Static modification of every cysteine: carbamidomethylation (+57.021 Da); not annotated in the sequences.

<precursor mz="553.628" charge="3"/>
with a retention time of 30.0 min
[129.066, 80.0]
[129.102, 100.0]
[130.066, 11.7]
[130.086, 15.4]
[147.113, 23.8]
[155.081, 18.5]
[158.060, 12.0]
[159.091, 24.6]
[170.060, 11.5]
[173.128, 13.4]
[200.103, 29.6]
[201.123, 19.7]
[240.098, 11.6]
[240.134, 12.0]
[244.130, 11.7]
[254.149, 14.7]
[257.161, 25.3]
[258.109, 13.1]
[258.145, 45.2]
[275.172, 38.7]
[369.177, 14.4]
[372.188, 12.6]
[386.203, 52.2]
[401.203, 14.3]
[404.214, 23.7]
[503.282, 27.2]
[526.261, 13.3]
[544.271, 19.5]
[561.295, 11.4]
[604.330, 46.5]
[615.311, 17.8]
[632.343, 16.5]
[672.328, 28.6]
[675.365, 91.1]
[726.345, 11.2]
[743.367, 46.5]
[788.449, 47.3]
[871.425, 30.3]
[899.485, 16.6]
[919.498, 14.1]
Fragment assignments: y1 +K (147.11), y2 +Q (275.17), y3 +E (404.21), y4 +V (503.28), y5 +T (604.33), y6 +A (675.37), y7 +I (788.45), b2 +GA (129.07), b3 +A (200.10), b6 +DKT (544.27), b7 +Q (672.33), b8 +A (743.37), b8++ (372.19), b9 +Q (871.43), y1-H2O (129.10), y1-NH3 (130.09), y2-H2O (257.16), y2-NH3 (258.15), y3-H2O (386.20), y8-NH3 (899.49), b6-H2O (526.26), b8-NH3 (726.35), int TV-CO (173.13), int TV (201.12), int EQ-H2O (240.10), int DK (244.13), int EQ (258.11), int ATVE (401.20)
Candidates: {"GAADKTQAQIATVEQK": "99%"}
Mods: none; Chemical formula: C69H119N21O26; Bonds covered: 12 of 15; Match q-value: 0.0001; Protein: C1q domain-containing protein (DPMN_185271, A0A9D4DLV8); Location: 52-67

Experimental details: The sample originates from Dreissena polymorpha. The digest was prepared with trypsin. What were the spectra measured on? Q Exactive HF.